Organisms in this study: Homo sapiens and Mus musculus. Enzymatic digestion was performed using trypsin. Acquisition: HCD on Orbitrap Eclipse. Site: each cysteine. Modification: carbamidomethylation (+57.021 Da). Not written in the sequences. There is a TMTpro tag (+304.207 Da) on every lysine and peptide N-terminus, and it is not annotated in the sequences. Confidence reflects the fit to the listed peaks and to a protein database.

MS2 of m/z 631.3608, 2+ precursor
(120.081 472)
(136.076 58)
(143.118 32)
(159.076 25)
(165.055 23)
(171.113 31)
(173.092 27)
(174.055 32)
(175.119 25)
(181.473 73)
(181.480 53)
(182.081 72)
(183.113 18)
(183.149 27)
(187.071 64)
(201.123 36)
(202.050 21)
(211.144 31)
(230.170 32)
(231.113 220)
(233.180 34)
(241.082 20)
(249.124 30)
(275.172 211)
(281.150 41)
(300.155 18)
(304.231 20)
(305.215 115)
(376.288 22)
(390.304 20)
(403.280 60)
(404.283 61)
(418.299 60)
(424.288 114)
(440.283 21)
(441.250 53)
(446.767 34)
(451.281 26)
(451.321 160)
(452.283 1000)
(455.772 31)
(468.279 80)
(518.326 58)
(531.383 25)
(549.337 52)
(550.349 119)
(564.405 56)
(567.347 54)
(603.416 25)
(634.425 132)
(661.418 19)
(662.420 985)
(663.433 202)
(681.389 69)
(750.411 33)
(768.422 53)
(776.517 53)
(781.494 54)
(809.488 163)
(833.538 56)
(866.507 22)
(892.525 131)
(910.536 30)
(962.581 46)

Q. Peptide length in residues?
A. It has 8 residues.

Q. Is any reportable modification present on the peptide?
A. No reportable modification.

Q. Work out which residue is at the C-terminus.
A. Tyrosine [Y].

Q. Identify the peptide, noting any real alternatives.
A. FPLFTAVY - confident, 99%

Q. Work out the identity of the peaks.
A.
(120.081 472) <Imm-F>
(136.076 58) <Imm-Y>
(143.118 32) <int AV-CO>
(159.076 25) <?>
(165.055 23) <?>
(171.113 31) <int AV>
(173.092 27) <int TA>
(174.055 32) <?>
(175.119 25) <?>
(181.473 73) <?>
(181.480 53) <?>
(182.081 72) <y1>
(183.113 18) <?>
(183.149 27) <int PL-CO>
(187.071 64) <?>
(201.123 36) <?>
(202.050 21) <?>
(211.144 31) <int PL>
(230.170 32) <?>
(231.113 220) <int FT-H2O>
(233.180 34) <?>
(241.082 20) <?>
(249.124 30) <int FT>
(275.172 211) <?>
(281.150 41) <y2>
(300.155 18) <?>
(304.231 20) <?>
(305.215 115) <cleaved tag>
(376.288 22) <?>
(390.304 20) <?>
(403.280 60) <?>
(404.283 61) <?>
(418.299 60) <?>
(424.288 114) <a1>
(440.283 21) <?>
(441.250 53) <?>
(446.767 34) <?>
(451.281 26) <?>
(451.321 160) <?>
(452.283 1000) <b1>
(455.772 31) <?>
(468.279 80) <?>
(518.326 58) <?>
(531.383 25) <?>
(549.337 52) <b2>
(550.349 119) <?>
(564.405 56) <?>
(567.347 54) <?>
(603.416 25) <?>
(634.425 132) <a3>
(661.418 19) <?>
(662.420 985) <b3>
(663.433 202) <?>
(681.389 69) <?>
(750.411 33) <?>
(768.422 53) <?>
(776.517 53) <?>
(781.494 54) <a4>
(809.488 163) <b4>
(833.538 56) <?>
(866.507 22) <?>
(892.525 131) <b5-H2O>
(910.536 30) <b5>
(962.581 46) <?>

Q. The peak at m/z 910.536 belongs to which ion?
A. m/z 910.536 is labelled b5, which refers to the first 5 residues (FPLFT), charge 1+.

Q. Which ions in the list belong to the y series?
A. y1 and y2.